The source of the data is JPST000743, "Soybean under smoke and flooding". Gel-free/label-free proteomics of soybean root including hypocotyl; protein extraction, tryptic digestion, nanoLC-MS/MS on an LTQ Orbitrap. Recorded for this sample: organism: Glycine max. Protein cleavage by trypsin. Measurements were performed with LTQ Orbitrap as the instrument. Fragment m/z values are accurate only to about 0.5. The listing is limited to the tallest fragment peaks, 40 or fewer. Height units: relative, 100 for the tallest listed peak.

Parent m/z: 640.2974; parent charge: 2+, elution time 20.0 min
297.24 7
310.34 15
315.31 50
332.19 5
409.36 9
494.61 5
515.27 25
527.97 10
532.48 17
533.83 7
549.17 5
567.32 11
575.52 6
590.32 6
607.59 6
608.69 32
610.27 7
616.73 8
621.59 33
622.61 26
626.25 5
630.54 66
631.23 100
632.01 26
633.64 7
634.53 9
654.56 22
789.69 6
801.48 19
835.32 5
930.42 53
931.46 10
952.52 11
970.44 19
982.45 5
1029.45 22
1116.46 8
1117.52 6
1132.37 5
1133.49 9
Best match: YSVEM[Oxidation]SSAVYK (99%)
Mods: oxidation on M5 | Chemical formula: C56H86N12O20S | Mass error: +0.0 ppm | Intensity explained: 51% | Cleavages seen: 9 of 10 | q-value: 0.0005 | Measured neutral mass: 1278.580 Da | Order taken from the database: S7-A8
Identified fragments: 310.34 -> y2, 332.19 -> b3-18, 409.36 -> y3, 515.27 -> y9(2+), 549.17 -> y5-18, 567.32 -> y5, 626.25 -> b5, 631.23 -> precursor-18(2+), 654.56 -> y6, 801.48 -> y7, 930.42 -> y8, 931.46 -> y8 isotope, 952.52 -> b9-18, 970.44 -> b9, 1029.45 -> y9, 1116.46 -> y10, 1117.52 -> y10 isotope, 1133.49 -> b10